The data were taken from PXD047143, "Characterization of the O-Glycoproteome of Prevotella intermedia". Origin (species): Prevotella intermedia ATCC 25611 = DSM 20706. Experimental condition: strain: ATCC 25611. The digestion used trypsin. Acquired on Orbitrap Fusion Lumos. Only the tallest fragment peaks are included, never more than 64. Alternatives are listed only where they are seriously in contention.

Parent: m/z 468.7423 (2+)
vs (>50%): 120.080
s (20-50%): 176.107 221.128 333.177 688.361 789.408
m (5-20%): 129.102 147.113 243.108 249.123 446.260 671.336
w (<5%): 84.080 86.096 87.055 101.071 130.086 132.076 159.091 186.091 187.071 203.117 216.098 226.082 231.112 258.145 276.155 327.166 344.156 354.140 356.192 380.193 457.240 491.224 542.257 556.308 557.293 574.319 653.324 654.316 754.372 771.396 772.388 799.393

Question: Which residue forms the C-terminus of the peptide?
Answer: Lysine [K].

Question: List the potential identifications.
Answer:
#1 FTNQIGEK (99%)

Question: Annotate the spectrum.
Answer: 120.080 -> immonium F | 688.361 -> y6 | 221.128 -> a2 | 333.177 -> y3 | 789.408 -> y7 | 446.260 -> y4 | 243.108 -> internal NQ | 147.113 -> y1 | 249.123 -> b2 | 129.102 -> y1-H2O | 671.336 -> y6-NH3 | 344.156 -> internal TNQ | 574.319 -> y5 | 557.293 -> y5-NH3 | 356.192 -> internal NQI | 772.388 -> y7-NH3 | 231.112 -> b2-H2O | 130.086 -> y1-NH3 | 276.155 -> y2 | 258.145 -> y2-H2O | 771.396 -> y7-H2O | 101.071 -> immonium Q | 556.308 -> y5-H2O | 87.055 -> immonium N | 491.224 -> b4 | 84.080 -> immonium K-NH3 | 187.071 -> internal GE | 216.098 -> internal TN | 457.240 -> internal TNQI | 86.096 -> immonium L/I